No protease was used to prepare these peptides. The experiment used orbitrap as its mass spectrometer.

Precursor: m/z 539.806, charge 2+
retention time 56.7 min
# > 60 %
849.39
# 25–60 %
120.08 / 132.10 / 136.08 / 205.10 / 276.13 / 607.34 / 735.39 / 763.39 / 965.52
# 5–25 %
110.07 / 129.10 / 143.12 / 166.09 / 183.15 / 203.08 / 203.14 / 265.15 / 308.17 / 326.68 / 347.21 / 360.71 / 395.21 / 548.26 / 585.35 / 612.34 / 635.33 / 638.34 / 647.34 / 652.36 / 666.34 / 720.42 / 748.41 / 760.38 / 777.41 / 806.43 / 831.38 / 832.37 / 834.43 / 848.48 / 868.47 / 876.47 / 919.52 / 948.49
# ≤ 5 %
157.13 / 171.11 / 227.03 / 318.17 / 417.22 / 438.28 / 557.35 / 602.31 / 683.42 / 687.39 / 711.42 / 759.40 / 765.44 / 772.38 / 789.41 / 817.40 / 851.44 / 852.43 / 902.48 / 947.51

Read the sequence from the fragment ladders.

The uncharged mass of the precursor at m/z 539.806 (2+) is 1077.597 Da.

Starting from water plus a proton (19.018), the y series reads from the C-terminus:
y1 132.10: +113.08 = L/I
y2 203.14: +71.04 = A
y ion 868.47: +665.33 = a gap, left open
y ion 965.52: +97.05 = P
End of the y ladder to MH+: 113.08 = L/I

b fragments, read from the N-terminus, starting with one proton (1.007):
b ion 438.28: +437.27 = a gap, left open
b ion 585.35: +147.07 = F
b ion 748.41: +163.06 = Y
b ion 876.47: +128.06 = Q
b ion 947.51: +71.04 = A
MH+ - H2O - last b ion: 113.08 = L/I

Between the cleavages of b 438.28 and y 868.47, by the precursor mass: 227.14 = a gap (could be A + R, or L/I + N, or Q + V, in either order)

Together the steps give LP[227.14]FYQAL, with each open stretch written as its mass. Mass does not tell L from I, so L stands for either.

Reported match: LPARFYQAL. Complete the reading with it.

Gap 227.14 -> AR (227.138)
Its calculated mass is 1077.597 Da, and the precursor gives 1077.597.

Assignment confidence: 99%
Annotation:
120.08	Imm-F
132.10	y1
136.08	Imm-Y
183.15	a2
203.14	y2
438.28	b4
557.35	a5
585.35	b5
635.33	int(PARFY)
720.42	a6
748.41	b6
763.39	int(PARFYQ)
848.48	a7
851.44	y7-17
868.47	y7
876.47	b7
919.52	a8
947.51	b8
948.49	y8-17
965.52	y8
Likely interfering peptide: RPYMVSDVL (2+, m/z 540.28): b3 417.22, b4 548.26, b5 647.34, b7 849.39